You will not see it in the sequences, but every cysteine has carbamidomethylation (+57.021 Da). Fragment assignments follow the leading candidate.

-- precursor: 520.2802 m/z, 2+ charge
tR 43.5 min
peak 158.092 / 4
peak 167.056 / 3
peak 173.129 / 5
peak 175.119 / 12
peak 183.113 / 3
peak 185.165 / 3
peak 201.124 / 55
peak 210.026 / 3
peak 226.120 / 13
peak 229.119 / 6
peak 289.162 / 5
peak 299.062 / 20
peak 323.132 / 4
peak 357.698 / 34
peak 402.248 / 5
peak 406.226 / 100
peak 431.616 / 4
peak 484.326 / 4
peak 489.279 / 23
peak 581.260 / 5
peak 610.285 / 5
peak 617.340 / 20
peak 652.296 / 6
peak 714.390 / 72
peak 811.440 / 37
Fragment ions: 158.092 is y1-NH3 | 175.119 is y1 | 201.124 is a2 | 226.120 is PQ internal | 229.119 is b2 | 289.162 is y3 | 357.698 is y7^2 | 402.248 is y4 | 406.226 is y8^2 | 489.279 is y5 | 617.340 is y6 | 714.390 is y7 | 811.440 is y8
Likeliest peptide: DLPPQSIGGR
Probability correct: 0.99
Alternative assignments: none
Theoretical neutral mass: 1038.5458 Da
Matched intensity: 86%
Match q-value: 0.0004
Observed mass: 1038.546 Da
Order not shown by the fragments: D1-L2

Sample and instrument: The study asks how marine diatoms respond at the proteome level to scarce zinc and cobalt, and identifies two Zn/Co responsive proteins (ZCRP-A and ZCRP-B). In this dataset, Thalassiosira pseudonana cultures grown with added zinc (no cobalt) or with a range of added cobalt (no zinc) were analysed by label-free global proteomics. The sample: organism: Thalassiosira pseudonana; strain: CCMP1335; material: whole cells; treatment: cobalt added (no zinc); time: log phase; medium: EDTA-buffered trace metal seawater medium. The proteins were cleaved with trypsin. What were the spectra measured on? Q Exactive.